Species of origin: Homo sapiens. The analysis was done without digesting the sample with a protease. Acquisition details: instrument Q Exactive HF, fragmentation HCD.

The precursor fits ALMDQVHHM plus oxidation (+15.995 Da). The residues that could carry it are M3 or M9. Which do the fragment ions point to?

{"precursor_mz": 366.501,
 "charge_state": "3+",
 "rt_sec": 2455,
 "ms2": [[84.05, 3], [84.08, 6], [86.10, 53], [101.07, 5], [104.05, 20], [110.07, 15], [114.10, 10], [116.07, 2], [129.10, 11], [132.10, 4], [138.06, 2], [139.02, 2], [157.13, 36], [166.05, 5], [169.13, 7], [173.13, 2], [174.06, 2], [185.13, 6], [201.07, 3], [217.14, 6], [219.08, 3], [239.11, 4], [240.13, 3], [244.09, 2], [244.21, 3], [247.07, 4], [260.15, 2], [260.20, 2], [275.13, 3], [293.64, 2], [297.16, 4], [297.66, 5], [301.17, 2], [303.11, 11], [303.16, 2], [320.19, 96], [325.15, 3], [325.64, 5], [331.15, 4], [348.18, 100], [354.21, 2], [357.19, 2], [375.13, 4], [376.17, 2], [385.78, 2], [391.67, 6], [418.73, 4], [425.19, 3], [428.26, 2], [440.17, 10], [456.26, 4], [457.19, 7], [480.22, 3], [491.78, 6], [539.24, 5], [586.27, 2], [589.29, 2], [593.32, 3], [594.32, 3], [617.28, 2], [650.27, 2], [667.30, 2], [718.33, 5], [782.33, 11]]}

The ion evidence from y2 at 303.11, y3 at 440.17 and y6 at 782.33 matches a modified M9 and not a modification on M3. Answer: M9 (ALMDQVHHM[Oxidation]).

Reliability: 99%
Peak identities: 86.10 (imm(L/I)) | 157.13 (a2) | 104.05 (imm(M)) | 110.07 (imm(H)) | 303.11 (y2) | 782.33 (y6) | 440.17 (y3) | 457.19 (y7²⁺) | 185.13 (b2) | 391.67 (y6²⁺) | 718.33 (y6-CH4SO) | 166.05 (y1) | 325.64 (y5-NH3²⁺) | 539.24 (y4) | 101.07 (imm(Q)) | 375.13 (MDQ internal) | 239.11 (y2-CH4SO) | 84.05 (imm(Q-NH3)) | 425.19 (y7-CH4SO²⁺) | 480.22 (DQVH internal) | 376.17 (y3-CH4SO) | 650.27 (y5-NH3) | 667.30 (y5)